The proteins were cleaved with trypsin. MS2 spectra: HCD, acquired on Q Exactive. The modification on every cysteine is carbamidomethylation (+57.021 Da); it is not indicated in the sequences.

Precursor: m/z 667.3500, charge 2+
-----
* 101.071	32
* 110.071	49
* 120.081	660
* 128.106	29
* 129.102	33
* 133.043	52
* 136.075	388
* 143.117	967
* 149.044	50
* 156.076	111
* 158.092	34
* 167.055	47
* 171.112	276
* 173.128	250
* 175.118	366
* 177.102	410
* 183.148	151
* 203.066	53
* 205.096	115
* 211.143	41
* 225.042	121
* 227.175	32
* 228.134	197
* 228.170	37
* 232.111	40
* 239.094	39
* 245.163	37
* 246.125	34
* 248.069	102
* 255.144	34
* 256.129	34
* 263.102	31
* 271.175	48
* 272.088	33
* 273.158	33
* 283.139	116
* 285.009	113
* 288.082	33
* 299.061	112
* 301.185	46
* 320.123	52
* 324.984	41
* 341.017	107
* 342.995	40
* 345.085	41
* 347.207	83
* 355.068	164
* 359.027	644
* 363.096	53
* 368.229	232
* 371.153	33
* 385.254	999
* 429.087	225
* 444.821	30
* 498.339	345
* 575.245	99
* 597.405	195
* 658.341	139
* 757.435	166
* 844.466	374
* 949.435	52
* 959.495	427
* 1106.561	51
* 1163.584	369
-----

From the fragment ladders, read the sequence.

The precursor m/z of 667.3500 at charge 2+ translates to a neutral mass of 1332.685 Da.

y ions read from the C-terminal end; the starting point is water plus a proton (19.018):
y1 175.118: +156.100 = R
y3 385.254: +210.136 = a gap that may be L/I + P (this step gives no order)
y4 498.339: +113.085 = L/I
y5 597.405: +99.066 = V
y6 757.435: +160.030 = C(+57.02)
y7 844.466: +87.031 = S
y8 959.495: +115.029 = D
y9 1106.561: +147.066 = F
y10 1163.584: +57.023 = G
End of the y ladder to MH+: 170.11 = a gap that may be A + V, or G + L/I (this step gives no order)

b ladder (N-terminus first), start = proton (1.007):
b2 171.112: +170.105 = a gap that may be A + V, or G + L/I (this step gives no order)
b3 228.134: +57.022 = G
b 949.435: +721.301 = a gap of unknown composition
MH+ minus water minus the last b ion: 366.25 = a gap of unknown composition

Result: [170.105]GFDSCVL[210.136]R, incomplete where a mass is shown. Mass does not tell L from I, so L stands for either.

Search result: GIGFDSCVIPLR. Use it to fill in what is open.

170.105 Da is GI, whose residues add up to 170.106.
210.136 Da is PL, whose residues add up to 210.137.
The peptide's calculated mass is 1332.686 Da.

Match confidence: 99%
Matched peaks: y_1 at 175.118; y_3 at 385.254; y_4 at 498.339; y_5 at 597.405; y_6 at 757.435; y_7 at 844.466; y_8 at 959.495; y_9 at 1106.561; y_10 at 1163.584; b_2 at 171.112; b_3 at 228.134; b_9 at 949.435; y_1-NH3 at 158.092; y_2-NH3 at 271.175; y_3-NH3 at 368.229; a_2 at 143.117; precursor-H2O²⁺ at 658.341; internal GF-CO at 177.102; internal IP-CO at 183.148; internal DS at 203.066; internal GF at 205.096; internal IP at 211.143; internal SC at 248.069; internal FD at 263.102; internal GFD at 320.123; internal DSC-H2O at 345.085; internal DSC at 363.096; F immonium at 120.081; C(cam) immonium at 133.043